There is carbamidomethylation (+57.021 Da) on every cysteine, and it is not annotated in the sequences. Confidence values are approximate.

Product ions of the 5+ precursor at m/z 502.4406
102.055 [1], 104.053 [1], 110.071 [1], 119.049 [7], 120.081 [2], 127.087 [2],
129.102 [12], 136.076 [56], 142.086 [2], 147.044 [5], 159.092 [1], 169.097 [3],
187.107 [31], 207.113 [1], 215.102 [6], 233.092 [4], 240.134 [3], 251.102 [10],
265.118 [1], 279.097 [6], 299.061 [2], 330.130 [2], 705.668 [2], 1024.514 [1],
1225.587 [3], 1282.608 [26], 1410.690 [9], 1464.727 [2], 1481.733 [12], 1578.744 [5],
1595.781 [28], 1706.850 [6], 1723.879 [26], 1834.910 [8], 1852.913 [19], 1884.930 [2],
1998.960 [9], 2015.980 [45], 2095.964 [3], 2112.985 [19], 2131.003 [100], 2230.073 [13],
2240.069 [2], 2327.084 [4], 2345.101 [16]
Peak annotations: 1024.514 [y7+], 1225.587 [y9+], 1282.608 [y10+], 1410.690 [y11+], 1481.733 [y12+], 1595.781 [y13+], 1723.879 [y14+], 1852.913 [y15+], 2015.980 [y16+], 2131.003 [y17+], 2230.073 [y18+], 2345.101 [y19+], 279.097 [b2+], 1578.744 [y13-NH3+], 1706.850 [y14-NH3+], 1834.910 [y15-H2O+], 1998.960 [y16-NH3+], 2112.985 [y17-H2O+], 2327.084 [y19-H2O+], 251.102 [a2+], 187.107 [DV-CO internal], 215.102 [DV internal], 330.130 [DVD internal], 102.055 [imm. E], 104.053 [imm. M], 136.076 [imm. Y], 159.092 [imm. W]
Best match: YDVDYEKNAKGSNYWRNRVM, probability 99%
Mass error: +0.6 ppm
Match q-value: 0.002
Source protein: Protein disulfide-isomerase A3 (Pdia3, P27773)
Residues: 265-284
Observed mass: 2507.167 Da

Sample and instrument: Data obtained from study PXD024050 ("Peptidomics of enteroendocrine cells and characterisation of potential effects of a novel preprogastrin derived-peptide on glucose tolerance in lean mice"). The origin of the sample is Mus musculus. The peptides were measured without protease digestion. Acquisition instrument: Q Exactive.